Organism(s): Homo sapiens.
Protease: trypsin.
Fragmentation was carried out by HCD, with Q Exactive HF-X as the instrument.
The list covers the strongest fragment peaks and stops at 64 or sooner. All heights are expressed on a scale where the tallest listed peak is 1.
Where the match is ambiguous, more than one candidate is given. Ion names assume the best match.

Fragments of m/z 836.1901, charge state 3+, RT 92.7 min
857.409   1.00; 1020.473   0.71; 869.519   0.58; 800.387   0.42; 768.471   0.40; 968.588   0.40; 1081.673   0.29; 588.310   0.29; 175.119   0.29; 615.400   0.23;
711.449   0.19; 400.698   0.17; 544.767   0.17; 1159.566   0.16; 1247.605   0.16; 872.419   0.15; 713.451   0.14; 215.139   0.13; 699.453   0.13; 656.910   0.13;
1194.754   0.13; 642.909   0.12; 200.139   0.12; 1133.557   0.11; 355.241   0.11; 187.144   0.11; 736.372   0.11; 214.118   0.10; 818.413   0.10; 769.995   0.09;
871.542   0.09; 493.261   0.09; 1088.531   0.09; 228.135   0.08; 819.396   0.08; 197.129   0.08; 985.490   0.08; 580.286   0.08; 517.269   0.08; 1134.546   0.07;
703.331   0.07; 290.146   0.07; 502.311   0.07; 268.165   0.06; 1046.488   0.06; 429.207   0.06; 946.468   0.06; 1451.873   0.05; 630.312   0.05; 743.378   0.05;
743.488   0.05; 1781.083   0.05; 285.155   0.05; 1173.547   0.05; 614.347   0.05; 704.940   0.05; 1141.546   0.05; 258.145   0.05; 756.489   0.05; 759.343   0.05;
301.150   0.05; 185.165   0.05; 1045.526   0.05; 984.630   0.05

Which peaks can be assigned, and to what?
mz,ion
175.119,y1
258.145,internal-SGL
268.165,internal-GPL
355.241,b3
502.311,b4
615.400,b5
656.910,b12²⁺
704.940,b13-NH3²⁺
711.449,y6
713.451,b13²⁺
743.488,b6
768.471,y7
769.995,b14²⁺
869.519,y8
871.542,b7
968.588,y9
984.630,b8
1081.673,y10
1194.754,y11
1451.873,y14

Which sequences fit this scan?
RVVFLKQLASGLLLVTGPLVLNR [99%]
Further peaks fit a co-eluting peptide: ITAQSIEELCAVNLYGPDAQVDR [z=3] - b2 215.139, y2 290.146, y4 517.269, y5 588.310, b6 614.347, y6 703.331, y7 800.387, y8 857.409, y9 1020.473, b10 1088.531, y10 1133.557, b11 1159.566, y11 1247.605